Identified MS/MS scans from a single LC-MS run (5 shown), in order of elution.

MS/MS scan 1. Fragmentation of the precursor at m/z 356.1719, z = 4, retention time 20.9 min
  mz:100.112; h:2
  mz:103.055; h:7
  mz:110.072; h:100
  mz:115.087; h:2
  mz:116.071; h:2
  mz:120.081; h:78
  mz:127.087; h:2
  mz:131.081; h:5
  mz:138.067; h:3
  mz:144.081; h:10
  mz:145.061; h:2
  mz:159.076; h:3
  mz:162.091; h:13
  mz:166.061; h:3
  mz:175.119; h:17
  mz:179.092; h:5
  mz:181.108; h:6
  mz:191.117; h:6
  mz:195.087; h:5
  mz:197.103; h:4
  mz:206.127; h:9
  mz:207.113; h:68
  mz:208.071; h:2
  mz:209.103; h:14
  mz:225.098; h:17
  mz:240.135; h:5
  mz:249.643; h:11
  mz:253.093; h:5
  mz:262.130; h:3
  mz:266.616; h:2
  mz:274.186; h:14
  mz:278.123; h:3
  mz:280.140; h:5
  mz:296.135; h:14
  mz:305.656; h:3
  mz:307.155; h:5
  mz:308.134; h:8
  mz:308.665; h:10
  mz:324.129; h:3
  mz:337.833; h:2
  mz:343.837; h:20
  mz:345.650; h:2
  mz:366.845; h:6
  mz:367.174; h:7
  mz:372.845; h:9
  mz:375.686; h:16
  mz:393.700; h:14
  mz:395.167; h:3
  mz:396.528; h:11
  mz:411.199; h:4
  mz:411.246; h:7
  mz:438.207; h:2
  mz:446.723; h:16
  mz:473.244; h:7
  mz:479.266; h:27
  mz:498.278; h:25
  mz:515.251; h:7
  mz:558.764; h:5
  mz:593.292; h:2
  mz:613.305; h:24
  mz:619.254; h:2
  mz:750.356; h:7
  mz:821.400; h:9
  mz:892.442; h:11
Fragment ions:
- 175.119: y_1+
- 274.186: y_2+
- 411.246: y_3+
- 206.127: y_3++
- 498.278: y_4+
- 249.643: y_4++
- 613.305: y_5+
- 307.155: y_5++
- 750.356: y_6+
- 375.686: y_6++
- 821.400: y_7+
- 411.199: y_7++
- 892.442: y_8+
- 446.723: y_8++
- 515.251: y_9++
- 343.837: y_9+++
- 558.764: y_10++
- 372.845: y_10+++
- 396.528: y_11+++
- 367.174: y_6-NH3++
- 438.207: y_8-NH3++
- 207.113: a_2+
- 131.081: AS-CO internal
- 159.076: AS internal
- 181.108: HA-CO internal
- 197.103: SH-CO internal
- 209.103: HA internal
- 225.098: SH internal
- 253.093: HD internal
- 278.123: ASH-H2O internal
- 280.140: HAA internal
- 296.135: ASH internal
- 324.129: AHD internal
- 395.167: AAHD internal
- 110.072: immonium H
- 120.081: immonium F
Peptide call: SFASHAAHDSHVR
Estimated confidence: 0.99
Molecular formula: C60H88N22O19
Calculated monoisotopic mass: 1420.6596 Da
Mass error: -0.8 ppm
Intensity explained: 78%
Residues whose order the peaks leave open: S1-F2

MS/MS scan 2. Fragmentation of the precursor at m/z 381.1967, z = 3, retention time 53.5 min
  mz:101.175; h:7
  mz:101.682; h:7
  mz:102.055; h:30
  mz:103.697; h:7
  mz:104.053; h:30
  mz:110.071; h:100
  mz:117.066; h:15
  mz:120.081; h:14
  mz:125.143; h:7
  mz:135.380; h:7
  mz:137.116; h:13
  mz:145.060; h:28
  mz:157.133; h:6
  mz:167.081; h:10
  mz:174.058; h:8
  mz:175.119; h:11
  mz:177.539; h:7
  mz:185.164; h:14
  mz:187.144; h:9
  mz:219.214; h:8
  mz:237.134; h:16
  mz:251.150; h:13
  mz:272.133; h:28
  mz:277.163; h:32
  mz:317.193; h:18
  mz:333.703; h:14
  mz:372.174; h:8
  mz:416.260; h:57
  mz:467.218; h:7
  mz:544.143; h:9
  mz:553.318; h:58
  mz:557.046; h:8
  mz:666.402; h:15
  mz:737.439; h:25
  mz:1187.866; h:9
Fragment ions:
- 175.119: y_1+
- 317.193: y_3+
- 416.260: y_4+
- 553.318: y_5+
- 277.163: y_5++
- 666.402: y_6+
- 333.703: y_6++
- 737.439: y_7+
- 145.060: b_2+
- 117.066: a_2+
- 237.134: HV internal
- 251.150: LH internal
- 102.055: immonium E
- 104.053: immonium M
- 110.071: immonium H
Peptide call: SGEMALHVAAR
Estimated confidence: 0.99
Molecular formula: C47H80N16O15S
Calculated monoisotopic mass: 1140.5710 Da
Mass error: -2.4 ppm
Intensity explained: 71%
Residues whose order the peaks leave open: S1-G2, E3-M4

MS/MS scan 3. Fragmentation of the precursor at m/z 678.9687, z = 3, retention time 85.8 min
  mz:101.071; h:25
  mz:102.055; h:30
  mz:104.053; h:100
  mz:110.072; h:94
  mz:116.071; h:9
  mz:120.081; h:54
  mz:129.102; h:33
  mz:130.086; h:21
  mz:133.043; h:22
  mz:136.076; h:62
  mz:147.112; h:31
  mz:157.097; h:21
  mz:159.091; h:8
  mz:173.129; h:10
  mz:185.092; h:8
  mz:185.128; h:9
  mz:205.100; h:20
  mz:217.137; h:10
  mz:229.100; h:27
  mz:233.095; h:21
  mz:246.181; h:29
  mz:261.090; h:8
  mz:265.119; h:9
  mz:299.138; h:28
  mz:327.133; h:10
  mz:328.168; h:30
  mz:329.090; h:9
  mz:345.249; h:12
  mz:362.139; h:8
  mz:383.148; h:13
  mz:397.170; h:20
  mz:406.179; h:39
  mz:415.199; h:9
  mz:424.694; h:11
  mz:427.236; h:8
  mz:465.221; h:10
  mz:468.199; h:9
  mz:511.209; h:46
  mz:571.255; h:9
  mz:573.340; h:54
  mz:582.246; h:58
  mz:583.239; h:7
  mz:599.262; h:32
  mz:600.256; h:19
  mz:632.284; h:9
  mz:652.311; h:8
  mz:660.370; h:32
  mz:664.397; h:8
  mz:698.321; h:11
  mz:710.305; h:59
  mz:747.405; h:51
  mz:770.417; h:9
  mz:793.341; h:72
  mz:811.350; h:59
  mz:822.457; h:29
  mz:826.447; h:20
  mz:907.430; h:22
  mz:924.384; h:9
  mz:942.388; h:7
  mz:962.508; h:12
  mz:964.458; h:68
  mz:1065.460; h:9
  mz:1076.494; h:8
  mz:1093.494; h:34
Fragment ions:
- 147.112: y_1+
- 246.181: y_2+
- 345.249: y_3+
- 173.129: y_3++
- 573.340: y_5+
- 660.370: y_6+
- 747.405: y_7+
- 907.430: y_8+
- 964.458: y_9+
- 1093.494: y_10+
- 383.148: b_3+
- 511.209: b_4+
- 582.246: b_5+
- 710.305: b_6+
- 811.350: b_7+
- 406.179: b_7++
- 942.388: b_8+
- 129.102: y_1-H2O+
- 130.086: y_1-NH3+
- 793.341: b_7-H2O+
- 397.170: b_7-H2O++
- 924.384: b_8-H2O+
- 157.097: SP-CO internal
- 185.092: SP internal
- 205.100: TM-CO internal
- 229.100: PM internal
- 233.095: TM internal
- 261.090: ME internal
- 328.168: PMV internal
- 362.139: TME internal
- 415.199: SPMV internal
- 427.236: PMVV internal
- 465.221: HQAQ internal
- 468.199: MHQA internal
- 101.071: immonium Q
- 102.055: immonium E
- 104.053: immonium M
- 110.072: immonium H
- 133.043: immonium C(cam)
Peptide call: [+43.0058]-AMHQAQTMEGC[+57.0215]SSPMVVK
Estimated confidence: 0.99
Molecular formula: C81H135N25O28S4
Calculated monoisotopic mass: 2033.8791 Da
Mass error: +2.5 ppm
Intensity explained: 75%
Residues whose order the peaks leave open: A1-H3, P14-M15

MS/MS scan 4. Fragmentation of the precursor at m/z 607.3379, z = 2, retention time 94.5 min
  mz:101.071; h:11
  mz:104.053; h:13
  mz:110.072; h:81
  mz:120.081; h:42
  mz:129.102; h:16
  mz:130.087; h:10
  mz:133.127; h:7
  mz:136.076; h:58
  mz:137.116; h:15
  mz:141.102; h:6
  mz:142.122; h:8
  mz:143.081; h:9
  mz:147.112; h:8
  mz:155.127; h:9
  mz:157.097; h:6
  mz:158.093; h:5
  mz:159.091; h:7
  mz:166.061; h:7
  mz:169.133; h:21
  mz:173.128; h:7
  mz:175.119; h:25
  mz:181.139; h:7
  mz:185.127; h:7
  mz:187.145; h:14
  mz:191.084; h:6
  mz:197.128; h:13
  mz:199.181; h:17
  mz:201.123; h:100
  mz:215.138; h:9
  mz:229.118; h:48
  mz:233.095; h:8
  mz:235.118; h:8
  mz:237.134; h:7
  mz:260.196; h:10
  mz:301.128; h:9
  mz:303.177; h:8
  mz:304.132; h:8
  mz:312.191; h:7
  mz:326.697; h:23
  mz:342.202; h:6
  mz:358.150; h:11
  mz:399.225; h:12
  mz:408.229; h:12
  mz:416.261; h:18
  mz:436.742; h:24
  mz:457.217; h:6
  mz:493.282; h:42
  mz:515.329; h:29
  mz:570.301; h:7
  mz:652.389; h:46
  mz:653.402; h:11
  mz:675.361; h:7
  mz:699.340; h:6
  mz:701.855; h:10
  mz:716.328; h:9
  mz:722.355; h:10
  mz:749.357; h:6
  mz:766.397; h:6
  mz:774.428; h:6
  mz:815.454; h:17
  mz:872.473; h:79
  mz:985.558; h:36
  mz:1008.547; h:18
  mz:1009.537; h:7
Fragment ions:
- 175.119: y_1+
- 303.177: y_2+
- 416.261: y_3+
- 515.329: y_4+
- 652.389: y_5+
- 326.697: y_5++
- 815.454: y_6+
- 408.229: y_6++
- 872.473: y_7+
- 436.742: y_7++
- 985.558: y_8+
- 493.282: y_8++
- 229.118: b_2+
- 342.202: b_3+
- 399.225: b_4+
- 699.340: b_6+
- 158.093: y_1-NH3+
- 201.123: a_2+
- 237.134: HV internal
- 301.128: YH internal
- 358.150: GYH internal
- 457.217: GYHV internal
- 101.071: immonium Q
- 110.072: immonium H
- 136.076: immonium Y
Peptide call: DILGYHVIQR
Estimated confidence: 0.99
Molecular formula: C55H88N16O15
Calculated monoisotopic mass: 1212.6615 Da
Mass error: -0.2 ppm
Intensity explained: 64%
Residues whose order the peaks leave open: D1-I2

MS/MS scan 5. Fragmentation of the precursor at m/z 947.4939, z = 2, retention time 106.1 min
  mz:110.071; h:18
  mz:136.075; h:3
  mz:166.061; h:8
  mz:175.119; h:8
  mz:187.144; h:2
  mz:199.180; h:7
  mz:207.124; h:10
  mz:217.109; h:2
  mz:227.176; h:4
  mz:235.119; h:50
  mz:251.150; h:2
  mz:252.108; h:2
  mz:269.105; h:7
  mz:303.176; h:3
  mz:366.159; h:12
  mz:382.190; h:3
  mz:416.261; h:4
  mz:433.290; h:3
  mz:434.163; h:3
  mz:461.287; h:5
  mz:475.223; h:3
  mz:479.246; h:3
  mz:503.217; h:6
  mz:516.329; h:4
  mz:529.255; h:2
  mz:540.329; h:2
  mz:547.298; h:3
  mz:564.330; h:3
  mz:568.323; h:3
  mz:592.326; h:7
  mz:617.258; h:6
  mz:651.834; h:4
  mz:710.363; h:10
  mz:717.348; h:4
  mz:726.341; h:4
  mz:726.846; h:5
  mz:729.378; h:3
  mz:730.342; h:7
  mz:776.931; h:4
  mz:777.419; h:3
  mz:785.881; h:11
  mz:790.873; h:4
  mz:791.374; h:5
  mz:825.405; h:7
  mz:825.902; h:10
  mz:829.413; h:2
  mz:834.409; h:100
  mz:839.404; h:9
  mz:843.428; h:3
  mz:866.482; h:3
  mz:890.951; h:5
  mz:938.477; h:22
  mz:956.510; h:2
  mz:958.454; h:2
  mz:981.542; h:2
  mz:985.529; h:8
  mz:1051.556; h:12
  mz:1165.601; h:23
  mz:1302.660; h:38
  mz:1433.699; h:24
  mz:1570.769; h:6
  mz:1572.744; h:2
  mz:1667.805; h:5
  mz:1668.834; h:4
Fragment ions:
- 175.119: y_1+
- 303.176: y_2+
- 416.261: y_3+
- 547.298: y_4+
- 710.363: y_5+
- 839.404: y_6+
- 938.477: y_7+
- 1051.556: y_8+
- 1165.601: y_9+
- 1302.660: y_10+
- 651.834: y_10++
- 1433.699: y_11+
- 717.348: y_11++
- 1570.769: y_12+
- 785.881: y_12++
- 1667.805: y_13+
- 834.409: y_13++
- 890.951: y_14++
- 227.176: b_2+
- 461.287: b_4+
- 592.326: b_5+
- 729.378: b_6+
- 843.428: b_7+
- 956.510: b_8+
- 825.902: y_13-NH3++
- 199.180: a_2+
- 433.290: a_4+
- 564.330: a_5+
- 207.124: PH-CO internal
- 235.119: PH internal
- 252.108: HN internal
- 269.105: HM internal
- 366.159: PHM internal
- 503.217: PHMH internal
- 617.258: PHMHN internal
- 730.342: PHMHNI internal
- 110.071: immonium H
- 136.075: immonium Y
Peptide call: LLPHMHNIVEYMLQR
Estimated confidence: 0.99
Molecular formula: C85H136N24O21S2
Calculated monoisotopic mass: 1892.9753 Da
Mass error: -1.1 ppm
Intensity explained: 83%
Residues whose order the peaks leave open: none

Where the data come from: The material is from Homo sapiens. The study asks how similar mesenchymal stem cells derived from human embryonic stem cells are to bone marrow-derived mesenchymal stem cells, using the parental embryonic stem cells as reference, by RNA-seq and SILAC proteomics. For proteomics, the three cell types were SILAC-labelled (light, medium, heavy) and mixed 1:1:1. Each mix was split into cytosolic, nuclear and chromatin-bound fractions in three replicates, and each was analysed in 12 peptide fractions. Sample conditions: material: cultured cells; method: SILAC triplex (light, medium, heavy), Q Exactive HCD DDA; mixed cell types: embryonic stem cells, embryonic stem cell-derived MSC, bone marrow-derived MSC; extract: nuclear protein fraction; fraction: 8. Protease for the digest: trypsin. Spectra were acquired by HCD fragmentation.